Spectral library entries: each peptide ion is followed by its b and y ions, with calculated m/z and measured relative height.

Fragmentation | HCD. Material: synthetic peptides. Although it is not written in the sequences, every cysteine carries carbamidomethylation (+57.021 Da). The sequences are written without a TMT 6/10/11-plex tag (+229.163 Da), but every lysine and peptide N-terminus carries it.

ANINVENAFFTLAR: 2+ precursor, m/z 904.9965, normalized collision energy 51
175.119	55	y1
246.156	10	y2
301.207	75	b1
359.240	8	y3
415.250	100	b2
460.288	4	y4
528.334	36	b3
607.356	3	y5
642.377	80	b4
741.446	20	b5
754.425	2	y6
825.462	2	y7
870.488	15	b6
939.505	4	y8
984.531	8	b7
1055.568	3	b8

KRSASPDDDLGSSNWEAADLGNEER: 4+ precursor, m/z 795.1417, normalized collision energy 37
175.119	24	y1
304.162	25	y2
372.268	1	b2²⁺
400.908	3	b7³⁺
433.204	5	y3
439.251	6	b8³⁺
451.303	2	b4²⁺
477.593	30	b9³⁺
494.819	6	b5²⁺
515.288	7	b10³⁺
534.295	19	b11³⁺
543.345	1	b6²⁺
547.247	10	y4
563.305	6	b12³⁺
587.428	1	b1
600.859	41	b7²⁺
604.269	59	y5
630.330	7	b14³⁺
658.372	50	b8²⁺
692.357	5	b15³⁺
715.886	100	b9²⁺
717.353	74	y6
735.371	3	b16³⁺
772.428	23	b10²⁺
800.938	34	b11²⁺
832.380	40	y7
844.454	12	b12²⁺
887.970	14	b13²⁺
903.417	36	y8
944.992	76	b14²⁺
974.454	58	y9
988.630	1	b5
1038.031	12	b15²⁺
1102.553	4	b16²⁺
1103.496	25	y10
1200.710	1	b7
1231.103	1	b19²⁺
1289.576	6	y11
1315.737	1	b8
1430.764	2	b9

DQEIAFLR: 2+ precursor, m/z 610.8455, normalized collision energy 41
175.119	81	y1
288.203	9	y2
345.197	32	b1
435.271	6	y3
473.256	21	b2
506.309	11	y4
602.298	100	b3
619.393	24	y5
715.382	59	b4
748.435	6	y6
786.419	77	b5
876.494	45	y7
933.488	20	b6

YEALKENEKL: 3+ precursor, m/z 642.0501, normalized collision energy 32
393.234	57	b1
489.360	56	y2
522.276	71	b2
532.331	73	b5²⁺
593.313	29	b3
596.853	100	b6²⁺
609.877	56	y6²⁺
618.402	30	y3
653.874	33	b7²⁺
666.419	38	y7²⁺
701.937	90	y8²⁺
706.397	19	b4
718.395	64	b8²⁺
732.445	43	y4
766.458	56	y9²⁺
861.488	20	y5
1192.698	4	b6

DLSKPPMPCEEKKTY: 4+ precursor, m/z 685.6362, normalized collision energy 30
345.197	31	b1
451.789	100	b4²⁺
458.281	6	b2
499.326	19	y4²⁺
500.316	19	b5²⁺
545.313	6	b3
563.847	19	y5²⁺
613.325	19	y11³⁺
614.362	62	b7²⁺
662.889	6	b8²⁺
756.910	62	y8²⁺
761.421	6	y13³⁺
799.116	12	y14³⁺
807.425	6	b10²⁺
870.957	19	y10²⁺
871.947	6	b11²⁺
902.571	6	b4
919.483	31	y11²⁺

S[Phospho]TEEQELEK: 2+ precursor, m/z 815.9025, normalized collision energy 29
376.276	100	y1
397.169	49	b1
498.216	4	b2
505.318	44	y2
618.402	54	y3
627.259	24	b3
747.445	36	y4
756.301	26	b4
875.504	37	y5
884.360	13	b5
1004.546	32	y6
1013.403	15	b6
1126.487	9	b7
1133.589	16	y7
1234.636	35	y8
1255.529	18	b8

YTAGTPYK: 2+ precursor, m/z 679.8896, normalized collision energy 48
376.276	100	y1
393.234	93	b1
494.281	58	b2
539.339	23	y2
565.318	35	b3
622.340	56	b4
636.392	81	y3
723.387	15	b5
737.440	6	y4
794.461	7	y5
865.498	4	y6
966.546	2	y7